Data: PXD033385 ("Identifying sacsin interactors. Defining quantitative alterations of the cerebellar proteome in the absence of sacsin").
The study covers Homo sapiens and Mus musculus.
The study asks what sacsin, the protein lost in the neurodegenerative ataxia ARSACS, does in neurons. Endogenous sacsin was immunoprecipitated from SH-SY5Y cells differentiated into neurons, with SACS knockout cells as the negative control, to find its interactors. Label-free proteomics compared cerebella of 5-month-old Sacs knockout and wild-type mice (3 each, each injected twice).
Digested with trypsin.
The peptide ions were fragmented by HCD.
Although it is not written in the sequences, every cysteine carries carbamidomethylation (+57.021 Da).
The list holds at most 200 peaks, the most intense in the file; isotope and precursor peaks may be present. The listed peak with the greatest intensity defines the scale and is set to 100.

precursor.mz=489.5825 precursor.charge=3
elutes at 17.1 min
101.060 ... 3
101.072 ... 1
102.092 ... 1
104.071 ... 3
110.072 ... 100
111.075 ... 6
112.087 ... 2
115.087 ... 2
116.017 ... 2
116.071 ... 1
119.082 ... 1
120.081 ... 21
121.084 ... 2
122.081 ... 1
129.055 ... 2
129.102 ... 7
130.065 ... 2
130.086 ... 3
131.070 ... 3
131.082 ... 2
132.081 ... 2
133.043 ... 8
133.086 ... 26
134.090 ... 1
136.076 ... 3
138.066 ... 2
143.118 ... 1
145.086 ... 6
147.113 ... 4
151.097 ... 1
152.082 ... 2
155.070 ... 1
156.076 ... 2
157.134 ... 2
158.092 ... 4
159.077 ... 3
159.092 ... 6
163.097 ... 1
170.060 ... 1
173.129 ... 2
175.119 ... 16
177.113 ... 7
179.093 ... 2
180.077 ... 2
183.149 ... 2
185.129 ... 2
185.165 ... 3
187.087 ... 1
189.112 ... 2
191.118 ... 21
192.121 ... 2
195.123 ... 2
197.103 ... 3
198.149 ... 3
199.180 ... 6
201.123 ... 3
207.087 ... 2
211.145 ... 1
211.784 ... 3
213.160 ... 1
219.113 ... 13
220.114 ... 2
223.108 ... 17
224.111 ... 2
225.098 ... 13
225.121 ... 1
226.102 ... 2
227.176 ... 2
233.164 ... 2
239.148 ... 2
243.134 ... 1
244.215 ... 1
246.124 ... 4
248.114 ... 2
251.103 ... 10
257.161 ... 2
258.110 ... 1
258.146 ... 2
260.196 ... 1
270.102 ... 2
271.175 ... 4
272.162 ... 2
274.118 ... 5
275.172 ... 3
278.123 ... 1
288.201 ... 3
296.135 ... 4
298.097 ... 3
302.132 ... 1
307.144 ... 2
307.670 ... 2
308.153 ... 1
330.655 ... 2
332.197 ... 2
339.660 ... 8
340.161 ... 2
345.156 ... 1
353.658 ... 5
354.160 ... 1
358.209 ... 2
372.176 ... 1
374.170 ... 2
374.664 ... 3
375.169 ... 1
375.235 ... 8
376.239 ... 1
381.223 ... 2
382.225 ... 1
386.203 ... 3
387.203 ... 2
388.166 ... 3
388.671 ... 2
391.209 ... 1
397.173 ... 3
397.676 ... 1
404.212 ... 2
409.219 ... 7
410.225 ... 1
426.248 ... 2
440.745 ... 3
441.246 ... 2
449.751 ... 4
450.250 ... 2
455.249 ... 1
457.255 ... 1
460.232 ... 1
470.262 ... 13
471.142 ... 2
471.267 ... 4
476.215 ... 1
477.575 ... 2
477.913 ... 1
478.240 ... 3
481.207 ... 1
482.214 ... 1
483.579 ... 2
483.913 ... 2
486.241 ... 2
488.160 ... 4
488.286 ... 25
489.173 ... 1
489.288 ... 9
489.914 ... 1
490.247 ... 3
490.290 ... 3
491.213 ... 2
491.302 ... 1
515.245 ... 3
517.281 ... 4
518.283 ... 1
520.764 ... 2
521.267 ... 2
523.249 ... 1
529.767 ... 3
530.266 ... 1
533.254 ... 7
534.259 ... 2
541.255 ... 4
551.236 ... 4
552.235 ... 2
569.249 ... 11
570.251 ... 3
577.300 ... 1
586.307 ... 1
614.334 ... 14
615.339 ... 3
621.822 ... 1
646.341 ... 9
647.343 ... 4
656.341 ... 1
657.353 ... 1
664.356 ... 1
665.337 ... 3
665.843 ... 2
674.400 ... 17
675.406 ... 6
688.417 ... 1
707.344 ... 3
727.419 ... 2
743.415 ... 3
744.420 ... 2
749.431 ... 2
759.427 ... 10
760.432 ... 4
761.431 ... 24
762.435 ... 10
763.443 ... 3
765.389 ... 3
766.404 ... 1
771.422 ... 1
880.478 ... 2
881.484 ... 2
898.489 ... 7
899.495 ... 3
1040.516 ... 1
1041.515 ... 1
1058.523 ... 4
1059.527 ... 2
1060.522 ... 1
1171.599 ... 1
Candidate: HSALCHSWLSLR (0.99)
PTMs: only the fixed ones; Molecular formula: C64H99N21O17S; Theoretical neutral mass: 1465.7249 Da; Precursor mass error: +0.6 ppm; Matched intensity: 48%; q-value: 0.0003; Precursor neutral mass: 1465.726 Da; Residues the ladder does not order: W8-L9
Fragment ions: 175.119 -> y1, 288.201 -> y2, 375.235 -> y3, 674.400 -> y5, 761.431 -> y6, 381.223 -> y6(2+), 898.489 -> y7, 449.751 -> y7(2+), 1058.523 -> y8, 529.767 -> y8(2+), 1171.599 -> y9, 586.307 -> y9(2+), 621.822 -> y10(2+), 665.337 -> y11(2+), 225.098 -> b2, 296.135 -> b3, 409.219 -> b4, 569.249 -> b5, 353.658 -> b6(2+), 397.173 -> b7(2+), 158.092 -> y1-NH3, 271.175 -> y2-NH3, 358.209 -> y3-NH3, 743.415 -> y6-H2O, 880.478 -> y7-H2O, 440.745 -> y7-H2O(2+), 1040.516 -> y8-H2O, 520.764 -> y8-H2O(2+), 577.300 -> y9-H2O(2+), 656.341 -> y11-H2O(2+), 207.087 -> b2-H2O, 278.123 -> b3-H2O, 391.209 -> b4-H2O, 551.236 -> b5-H2O, 388.166 -> b7-H2O(2+), 481.207 -> b8-H2O(2+), 197.103 -> a2, 541.255 -> a5, 483.579 -> prec-H2O(3+), 131.082 -> internal SA-CO, 157.134 -> internal AL-CO, 159.077 -> internal SA, 173.129 -> internal LS-CO, 185.129 -> internal AL, 201.123 -> internal LS, 246.124 -> internal SW-CO, 270.102 -> internal CH-CO, 272.162 -> internal SAL, 274.118 -> internal SW, 298.097 -> internal CH, 345.156 -> internal ALC, 387.203 -> internal SWL, 110.072 -> imm(H), 112.087 -> imm(R-NH3), 133.043 -> imm(C(cam)), 159.092 -> imm(W), 111.075 -> imm(H) isotope, 226.102 -> b2 isotope, 354.160 -> b6(2+) isotope, 376.239 -> y3 isotope, 388.671 -> b7-H2O(2+) isotope, 397.676 -> b7(2+) isotope, 410.225 -> b4 isotope, 441.246 -> y7-H2O(2+) isotope, 450.250 -> y7(2+) isotope, 483.913 -> prec-H2O(3+) isotope, 521.267 -> y8-H2O(2+) isotope, 530.266 -> y8(2+) isotope, 552.235 -> b5-H2O isotope, 570.251 -> b5 isotope, 665.843 -> y11(2+) isotope, 675.406 -> y5 isotope, 744.420 -> y6-H2O isotope, 762.435 -> y6 isotope, 763.443 -> y6 2nd isotope, 881.484 -> y7-H2O isotope, 899.495 -> y7 isotope, 1041.515 -> y8-H2O isotope, 1059.527 -> y8 isotope, 1060.522 -> y8 2nd isotope